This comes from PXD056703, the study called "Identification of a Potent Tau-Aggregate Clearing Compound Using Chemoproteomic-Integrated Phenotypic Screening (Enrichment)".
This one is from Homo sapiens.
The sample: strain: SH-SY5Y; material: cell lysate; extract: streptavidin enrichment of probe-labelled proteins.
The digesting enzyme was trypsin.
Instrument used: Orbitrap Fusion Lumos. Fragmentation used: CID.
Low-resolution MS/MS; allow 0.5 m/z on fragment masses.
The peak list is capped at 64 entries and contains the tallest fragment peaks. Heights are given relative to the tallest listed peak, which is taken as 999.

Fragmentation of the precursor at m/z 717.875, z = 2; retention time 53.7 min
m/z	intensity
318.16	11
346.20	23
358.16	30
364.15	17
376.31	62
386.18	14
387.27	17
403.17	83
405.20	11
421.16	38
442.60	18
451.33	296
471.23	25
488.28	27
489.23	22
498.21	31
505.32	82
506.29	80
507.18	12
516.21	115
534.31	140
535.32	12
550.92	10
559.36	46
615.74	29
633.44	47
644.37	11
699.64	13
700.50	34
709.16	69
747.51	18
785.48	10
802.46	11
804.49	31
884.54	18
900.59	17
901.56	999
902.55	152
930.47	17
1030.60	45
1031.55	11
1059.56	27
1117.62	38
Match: FGISEPGNQEK(+229.16)
ID confidence: 99%
Could also be: none
PTMs: a TMT 6/10/11-plex tag on K11; Chemical formula: C60[13C]4H100N15[15N]O21; Monoisotopic mass: 1433.7353 Da; Matched intensity: 82%; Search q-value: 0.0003; Observed mass: 1433.735 Da; Residues whose order the peaks leave open: F1-I3
Explained peaks:
901.56: y6
451.33: y6^2
902.55: y6+i
534.31: b5
516.21: b5-H2O or y7^2
403.17: y5^2
505.32: y2
709.16: precursor-H2O^2
376.31: y1
633.44: y3
559.36: y8^2
1030.60: y7
1117.62: y8
804.49: y5
1059.56: b10
488.28: y2-NH3
747.51: y4
930.47: b9
535.32: b5+i
802.46: b8